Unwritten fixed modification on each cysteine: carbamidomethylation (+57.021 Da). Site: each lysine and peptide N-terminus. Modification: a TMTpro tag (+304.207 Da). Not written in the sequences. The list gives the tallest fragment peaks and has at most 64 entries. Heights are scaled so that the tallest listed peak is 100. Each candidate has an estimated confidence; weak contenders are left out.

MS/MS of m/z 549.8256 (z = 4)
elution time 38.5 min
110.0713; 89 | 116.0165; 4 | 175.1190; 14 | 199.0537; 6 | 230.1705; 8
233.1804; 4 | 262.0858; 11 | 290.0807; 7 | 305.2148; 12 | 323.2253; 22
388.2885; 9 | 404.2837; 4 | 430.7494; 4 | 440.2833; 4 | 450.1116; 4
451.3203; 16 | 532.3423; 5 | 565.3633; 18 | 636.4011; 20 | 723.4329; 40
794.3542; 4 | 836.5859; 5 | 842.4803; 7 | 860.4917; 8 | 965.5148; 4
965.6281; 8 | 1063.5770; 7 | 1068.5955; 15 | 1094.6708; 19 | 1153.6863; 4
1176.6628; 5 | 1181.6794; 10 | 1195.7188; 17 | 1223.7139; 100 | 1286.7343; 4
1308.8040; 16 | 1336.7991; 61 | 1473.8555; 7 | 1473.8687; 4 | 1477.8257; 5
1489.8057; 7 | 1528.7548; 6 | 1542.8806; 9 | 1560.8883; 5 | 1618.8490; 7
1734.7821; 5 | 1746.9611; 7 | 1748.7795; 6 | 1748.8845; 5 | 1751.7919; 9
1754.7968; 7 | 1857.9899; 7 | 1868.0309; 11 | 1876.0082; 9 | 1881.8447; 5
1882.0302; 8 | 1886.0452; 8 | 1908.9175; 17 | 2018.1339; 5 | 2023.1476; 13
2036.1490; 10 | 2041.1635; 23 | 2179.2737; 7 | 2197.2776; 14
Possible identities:
- VKEEEIHSANK	99%
Monoisotopic mass: 2195.2732 Da; Mass error: +0.1 ppm; Intensity explained: 57%; Bond coverage: 10 of 10; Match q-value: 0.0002; Taxon: Rattus norvegicus; Measured neutral mass: 2195.273 Da; Stretches of unproven order: none
Ions assigned:
110.0713 → immonium H
305.2148 → intact tag
404.2837 → b1
430.7494 → y5^2+
451.3203 → y1
565.3633 → y2
636.4011 → y3
723.4329 → y4
836.5859 → b2
842.4803 → y5-H2O
860.4917 → y5
965.6281 → b3
1094.6708 → b4
1195.7188 → a5
1223.7139 → b5
1308.8040 → a6
1336.7991 → b6
1473.8555 → b7
1542.8806 → b8-H2O
1560.8883 → b8

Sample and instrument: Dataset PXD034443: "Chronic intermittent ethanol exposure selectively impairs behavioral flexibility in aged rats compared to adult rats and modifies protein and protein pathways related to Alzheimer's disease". Sample origin: Rattus norvegicus. Recorded for this sample: material: hippocampus; time: young adult (8 weeks old at start); tmt mix: ethanol gavage and water gavage rats; fraction: 2. The digestion used trypsin. The instrument in this experiment was Q Exactive HF.